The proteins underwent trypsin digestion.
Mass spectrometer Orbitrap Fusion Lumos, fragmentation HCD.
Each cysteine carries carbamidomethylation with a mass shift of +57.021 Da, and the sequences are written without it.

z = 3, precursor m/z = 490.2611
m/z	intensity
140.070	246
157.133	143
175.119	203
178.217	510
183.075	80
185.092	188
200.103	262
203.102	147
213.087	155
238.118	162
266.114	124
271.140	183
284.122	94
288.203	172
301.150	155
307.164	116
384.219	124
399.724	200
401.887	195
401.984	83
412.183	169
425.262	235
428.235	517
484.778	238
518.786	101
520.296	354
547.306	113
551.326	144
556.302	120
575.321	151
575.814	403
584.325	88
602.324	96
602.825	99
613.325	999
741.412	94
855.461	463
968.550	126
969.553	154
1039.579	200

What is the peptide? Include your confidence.
ETAQAIK[+114.0429]GMHIR
Estimated confidence: 99%

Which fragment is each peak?
175.119: y1, 200.103: internal AQ, 203.102: a2, 213.087: b2-H2O, 271.140: internal AQA, 284.122: b3-H2O, 288.203: y2, 301.150: internal TAQ, 307.164: y5++, 412.183: b4-H2O, 425.262: y3, 428.235: y6++, 484.778: y7++, 520.296: y8++, 556.302: y4, 575.814: y9-NH3++, 584.325: y9++, 613.325: y5, 855.461: y6, 968.550: y7, 969.553: y7 13C, 1039.579: y8